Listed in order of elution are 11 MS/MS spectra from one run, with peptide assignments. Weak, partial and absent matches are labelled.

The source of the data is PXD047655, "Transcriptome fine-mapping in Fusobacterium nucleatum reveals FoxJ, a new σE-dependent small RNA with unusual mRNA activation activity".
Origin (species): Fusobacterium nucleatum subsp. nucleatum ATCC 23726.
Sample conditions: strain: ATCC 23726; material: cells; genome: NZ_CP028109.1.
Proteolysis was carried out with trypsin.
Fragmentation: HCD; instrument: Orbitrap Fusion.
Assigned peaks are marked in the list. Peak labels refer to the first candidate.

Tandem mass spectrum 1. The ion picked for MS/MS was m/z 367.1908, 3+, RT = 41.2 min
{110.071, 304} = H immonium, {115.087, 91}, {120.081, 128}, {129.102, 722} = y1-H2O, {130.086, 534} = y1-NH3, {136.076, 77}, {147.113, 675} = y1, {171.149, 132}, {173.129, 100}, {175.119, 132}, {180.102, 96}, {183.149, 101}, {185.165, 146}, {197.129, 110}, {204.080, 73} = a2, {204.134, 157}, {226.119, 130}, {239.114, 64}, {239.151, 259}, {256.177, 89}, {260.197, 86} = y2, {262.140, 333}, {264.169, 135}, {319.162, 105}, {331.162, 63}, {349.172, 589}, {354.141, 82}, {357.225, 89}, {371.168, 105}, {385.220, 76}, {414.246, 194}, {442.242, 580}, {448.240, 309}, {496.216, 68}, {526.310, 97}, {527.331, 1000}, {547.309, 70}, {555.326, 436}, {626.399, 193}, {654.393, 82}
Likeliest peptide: AC[Carbamidomethyl]AAHTDILK
Reliability: 60%
Alternative assignments: anything else (40%)

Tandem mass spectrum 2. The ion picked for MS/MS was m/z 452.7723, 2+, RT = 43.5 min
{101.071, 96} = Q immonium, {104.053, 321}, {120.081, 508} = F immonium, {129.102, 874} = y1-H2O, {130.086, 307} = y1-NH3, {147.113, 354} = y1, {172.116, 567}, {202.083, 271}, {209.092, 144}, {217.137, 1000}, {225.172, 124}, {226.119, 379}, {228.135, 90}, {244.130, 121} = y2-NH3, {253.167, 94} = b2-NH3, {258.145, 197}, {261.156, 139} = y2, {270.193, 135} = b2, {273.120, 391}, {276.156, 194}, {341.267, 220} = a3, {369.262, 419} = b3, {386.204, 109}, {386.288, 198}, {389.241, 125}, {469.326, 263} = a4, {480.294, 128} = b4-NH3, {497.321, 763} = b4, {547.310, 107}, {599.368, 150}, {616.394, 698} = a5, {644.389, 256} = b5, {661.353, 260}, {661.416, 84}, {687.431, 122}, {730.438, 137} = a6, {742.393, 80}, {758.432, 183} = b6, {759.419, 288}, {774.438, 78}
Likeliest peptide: RLVQFNK
Reliability: 99%

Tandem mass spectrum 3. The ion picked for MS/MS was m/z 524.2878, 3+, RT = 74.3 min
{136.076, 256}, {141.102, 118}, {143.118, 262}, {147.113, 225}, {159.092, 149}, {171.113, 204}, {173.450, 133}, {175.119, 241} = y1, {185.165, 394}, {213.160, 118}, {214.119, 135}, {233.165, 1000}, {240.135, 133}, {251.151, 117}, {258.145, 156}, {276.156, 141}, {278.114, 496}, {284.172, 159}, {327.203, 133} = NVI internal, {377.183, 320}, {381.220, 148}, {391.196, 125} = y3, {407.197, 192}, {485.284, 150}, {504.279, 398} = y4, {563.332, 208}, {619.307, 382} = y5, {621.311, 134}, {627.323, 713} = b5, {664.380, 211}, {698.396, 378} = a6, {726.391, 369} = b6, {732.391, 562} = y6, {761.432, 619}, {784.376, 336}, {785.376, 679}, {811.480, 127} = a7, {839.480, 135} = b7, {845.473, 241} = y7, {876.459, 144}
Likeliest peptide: IRENNVIIDISER
Reliability: 99%

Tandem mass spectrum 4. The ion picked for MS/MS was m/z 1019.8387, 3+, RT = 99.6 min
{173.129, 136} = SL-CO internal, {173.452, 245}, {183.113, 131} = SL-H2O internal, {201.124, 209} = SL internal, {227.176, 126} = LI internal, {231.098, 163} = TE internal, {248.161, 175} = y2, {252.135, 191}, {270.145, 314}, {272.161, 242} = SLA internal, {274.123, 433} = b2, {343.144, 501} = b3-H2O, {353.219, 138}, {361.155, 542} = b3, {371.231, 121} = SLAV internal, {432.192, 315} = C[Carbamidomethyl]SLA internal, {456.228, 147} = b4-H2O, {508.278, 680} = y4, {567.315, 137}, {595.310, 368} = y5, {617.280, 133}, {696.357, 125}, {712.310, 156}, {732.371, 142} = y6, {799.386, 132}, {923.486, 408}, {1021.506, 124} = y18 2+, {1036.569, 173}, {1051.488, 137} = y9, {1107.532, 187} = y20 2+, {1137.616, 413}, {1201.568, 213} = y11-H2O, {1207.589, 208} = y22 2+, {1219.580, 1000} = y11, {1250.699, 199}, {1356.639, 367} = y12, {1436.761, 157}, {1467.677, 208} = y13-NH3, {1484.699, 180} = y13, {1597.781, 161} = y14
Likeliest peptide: LC[Carbamidomethyl]SLAVSLGDTETLIQHPASMTHSPYTK
Reliability: 99%

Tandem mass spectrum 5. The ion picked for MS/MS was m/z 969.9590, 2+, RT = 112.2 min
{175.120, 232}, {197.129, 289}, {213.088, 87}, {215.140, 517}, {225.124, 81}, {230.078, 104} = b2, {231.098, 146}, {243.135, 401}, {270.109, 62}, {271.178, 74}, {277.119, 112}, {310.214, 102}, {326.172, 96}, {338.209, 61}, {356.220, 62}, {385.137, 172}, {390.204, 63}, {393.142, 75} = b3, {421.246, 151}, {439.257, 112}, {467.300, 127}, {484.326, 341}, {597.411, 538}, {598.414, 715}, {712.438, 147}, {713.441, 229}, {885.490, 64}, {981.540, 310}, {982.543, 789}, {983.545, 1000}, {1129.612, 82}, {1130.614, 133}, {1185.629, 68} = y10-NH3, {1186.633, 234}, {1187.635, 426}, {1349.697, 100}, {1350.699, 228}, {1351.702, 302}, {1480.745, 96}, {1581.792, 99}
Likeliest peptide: NDYSEGAC[Carbamidomethyl]QEVLEALIK
Reliability: 60%
Alternative assignments: anything else (40%)

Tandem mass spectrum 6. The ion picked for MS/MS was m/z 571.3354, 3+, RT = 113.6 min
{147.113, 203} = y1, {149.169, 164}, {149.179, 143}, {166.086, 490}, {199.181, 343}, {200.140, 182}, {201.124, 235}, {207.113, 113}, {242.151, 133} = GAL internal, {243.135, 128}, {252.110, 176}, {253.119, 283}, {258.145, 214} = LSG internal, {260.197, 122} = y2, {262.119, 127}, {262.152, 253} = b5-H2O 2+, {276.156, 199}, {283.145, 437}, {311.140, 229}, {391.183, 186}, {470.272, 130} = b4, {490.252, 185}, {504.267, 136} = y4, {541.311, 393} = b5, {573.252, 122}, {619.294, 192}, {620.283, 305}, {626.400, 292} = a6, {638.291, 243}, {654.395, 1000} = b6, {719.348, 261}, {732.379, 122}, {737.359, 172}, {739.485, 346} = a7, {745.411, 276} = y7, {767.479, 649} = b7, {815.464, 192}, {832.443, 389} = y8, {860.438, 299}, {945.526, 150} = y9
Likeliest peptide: RALEALILSGALDEIK
Reliability: 99%
Probably mixed in: GGHVDATVLGALEVDEK, charge 3, m/z 570.63; its peaks: b3 at 252.110, y2 at 276.156, y3 at 391.183, y4 at 490.252, y5 at 619.294, b7 at 638.291, y6 at 732.379, b8 at 737.359, y8 at 860.438

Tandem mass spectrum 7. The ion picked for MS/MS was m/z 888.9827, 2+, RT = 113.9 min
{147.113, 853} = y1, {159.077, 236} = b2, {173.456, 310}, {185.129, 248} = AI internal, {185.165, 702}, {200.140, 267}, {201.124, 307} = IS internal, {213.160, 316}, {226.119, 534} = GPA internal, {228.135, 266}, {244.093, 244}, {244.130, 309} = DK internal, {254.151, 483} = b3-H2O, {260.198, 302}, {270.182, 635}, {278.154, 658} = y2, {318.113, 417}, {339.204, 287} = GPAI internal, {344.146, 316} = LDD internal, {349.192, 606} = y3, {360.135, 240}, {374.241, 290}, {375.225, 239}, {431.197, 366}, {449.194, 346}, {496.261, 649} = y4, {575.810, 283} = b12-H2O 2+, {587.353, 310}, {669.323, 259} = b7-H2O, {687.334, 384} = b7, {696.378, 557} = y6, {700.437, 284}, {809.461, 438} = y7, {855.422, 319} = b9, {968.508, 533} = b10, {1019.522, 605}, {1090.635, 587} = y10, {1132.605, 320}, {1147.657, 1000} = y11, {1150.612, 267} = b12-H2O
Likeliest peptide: GTLDDKGPAIISLFAMK
Reliability: 99%

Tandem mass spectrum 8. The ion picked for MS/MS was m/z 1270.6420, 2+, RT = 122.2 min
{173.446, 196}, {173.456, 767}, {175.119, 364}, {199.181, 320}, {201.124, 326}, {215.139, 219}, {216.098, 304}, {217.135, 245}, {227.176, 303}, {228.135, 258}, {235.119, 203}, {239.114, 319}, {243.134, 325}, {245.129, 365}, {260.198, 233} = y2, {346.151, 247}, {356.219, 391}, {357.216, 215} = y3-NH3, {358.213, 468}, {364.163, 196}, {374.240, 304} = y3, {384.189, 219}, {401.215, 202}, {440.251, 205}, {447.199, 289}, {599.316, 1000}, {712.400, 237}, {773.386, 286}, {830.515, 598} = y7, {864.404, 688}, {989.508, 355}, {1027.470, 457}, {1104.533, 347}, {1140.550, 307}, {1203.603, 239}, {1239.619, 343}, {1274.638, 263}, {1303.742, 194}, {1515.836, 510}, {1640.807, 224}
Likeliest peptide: VSEAAMAYDGPKDDFIPFLVNLK
Reliability: 60%
Alternative assignments: VTGNHSGAFGIGTYDEVNRVYKR (10%); anything else (30%)
More than one sequence is compatible with the scan.

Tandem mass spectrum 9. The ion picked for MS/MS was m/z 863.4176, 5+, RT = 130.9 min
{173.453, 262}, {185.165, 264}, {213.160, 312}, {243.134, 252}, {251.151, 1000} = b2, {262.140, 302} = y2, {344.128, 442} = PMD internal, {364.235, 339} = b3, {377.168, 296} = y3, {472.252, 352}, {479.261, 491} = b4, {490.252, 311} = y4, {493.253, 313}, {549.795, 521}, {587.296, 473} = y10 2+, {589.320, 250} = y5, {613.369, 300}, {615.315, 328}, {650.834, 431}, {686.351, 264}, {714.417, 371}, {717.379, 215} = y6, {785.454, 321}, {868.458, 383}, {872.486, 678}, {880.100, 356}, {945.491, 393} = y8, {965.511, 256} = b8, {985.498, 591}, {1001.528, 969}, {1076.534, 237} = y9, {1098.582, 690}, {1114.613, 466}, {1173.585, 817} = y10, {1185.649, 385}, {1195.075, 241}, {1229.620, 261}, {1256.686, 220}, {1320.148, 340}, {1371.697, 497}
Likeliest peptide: LHLDPFLEIGNKMENLRDDIEEM[Oxidation]IEEPMDIQVIDDK
Reliability: 45%
Alternative assignments: LHLDPFLEIGNKM[Oxidation]ENLRDDIEEMIEEPMDIQVIDDK (45%)
The doubt is over which residue is modified.

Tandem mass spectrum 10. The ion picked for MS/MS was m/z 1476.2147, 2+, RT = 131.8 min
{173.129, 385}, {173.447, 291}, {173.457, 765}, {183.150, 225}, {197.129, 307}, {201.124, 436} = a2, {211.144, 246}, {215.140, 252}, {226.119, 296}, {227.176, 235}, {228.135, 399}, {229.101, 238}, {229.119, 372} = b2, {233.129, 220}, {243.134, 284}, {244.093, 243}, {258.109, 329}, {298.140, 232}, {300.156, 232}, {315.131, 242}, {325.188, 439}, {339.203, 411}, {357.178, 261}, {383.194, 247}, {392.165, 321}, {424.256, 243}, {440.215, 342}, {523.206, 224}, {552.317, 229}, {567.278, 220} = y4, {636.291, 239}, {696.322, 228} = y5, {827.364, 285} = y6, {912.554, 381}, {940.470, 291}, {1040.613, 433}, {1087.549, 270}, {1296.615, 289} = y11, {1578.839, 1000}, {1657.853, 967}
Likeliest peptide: IDETNADDVGVLVSAGVGGIEIMEEQYK
Reliability: 60%
Alternative assignments: anything else (40%)

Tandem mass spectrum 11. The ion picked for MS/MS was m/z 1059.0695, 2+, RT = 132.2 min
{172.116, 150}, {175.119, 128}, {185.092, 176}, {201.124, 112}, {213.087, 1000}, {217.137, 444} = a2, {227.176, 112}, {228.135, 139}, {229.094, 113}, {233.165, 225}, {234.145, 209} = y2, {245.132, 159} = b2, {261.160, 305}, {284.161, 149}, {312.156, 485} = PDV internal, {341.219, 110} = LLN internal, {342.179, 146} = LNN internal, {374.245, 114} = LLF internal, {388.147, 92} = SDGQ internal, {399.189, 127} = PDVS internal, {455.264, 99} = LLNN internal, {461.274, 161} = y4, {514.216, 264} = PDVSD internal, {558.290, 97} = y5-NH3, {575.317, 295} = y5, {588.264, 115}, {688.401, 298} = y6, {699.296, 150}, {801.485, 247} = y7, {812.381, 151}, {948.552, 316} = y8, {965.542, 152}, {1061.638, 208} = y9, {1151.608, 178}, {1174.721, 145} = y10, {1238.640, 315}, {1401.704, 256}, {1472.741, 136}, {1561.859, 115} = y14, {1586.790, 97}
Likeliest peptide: MLPDVSDGQLLFLLNNISK
Reliability: 99%